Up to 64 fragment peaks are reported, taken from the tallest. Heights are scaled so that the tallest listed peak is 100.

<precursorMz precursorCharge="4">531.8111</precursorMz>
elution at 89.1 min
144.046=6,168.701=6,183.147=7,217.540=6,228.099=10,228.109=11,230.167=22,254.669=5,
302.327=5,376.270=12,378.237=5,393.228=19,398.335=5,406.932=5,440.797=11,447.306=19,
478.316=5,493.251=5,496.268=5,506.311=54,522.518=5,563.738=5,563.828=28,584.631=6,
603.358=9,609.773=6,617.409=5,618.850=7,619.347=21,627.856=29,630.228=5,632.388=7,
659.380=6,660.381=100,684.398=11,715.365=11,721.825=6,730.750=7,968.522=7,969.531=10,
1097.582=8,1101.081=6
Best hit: [TMT6plex]-YLPGPLQDMFK[TMT6plex]K[TMT6plex] - high
PTMs: a TMT 6/10/11-plex tag on the N-terminus, a TMT 6/10/11-plex tag on K11 and a TMT 6/10/11-plex tag on K12
Elemental formula: C92[13C]12H165N18[15N]3O23S
Mass error: -12.6 ppm
Explained intensity: 64%
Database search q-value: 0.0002
Measured neutral mass: 2123.215 Da
Order not fixed by the main ion series: D8-M9, F10-K11
Peak annotations: y_1 at 376.27, y_3²⁺ at 440.80, y_5²⁺ at 563.83, y_6²⁺ at 627.86, y_7²⁺ at 684.40, b_1 at 393.23, b_2 at 506.31, b_3 at 603.36, b_4 at 660.38, y_6-H2O²⁺ at 618.85, y_6-NH3²⁺ at 619.35, a_2 at 478.32, a_4 at 632.39, whole tag at 230.17

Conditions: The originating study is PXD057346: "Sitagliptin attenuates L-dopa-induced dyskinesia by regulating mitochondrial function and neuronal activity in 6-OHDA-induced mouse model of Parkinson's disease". Species of origin: Mus musculus. Sample conditions: run type: fraction series; material: striatum; mixed conditions: vehicle + L-dopa and sitagliptin + L-dopa; fraction: fraction 11. Proteins were proteolysed with trypsin. MS2 spectra: HCD, acquired on Orbitrap Exploris 240.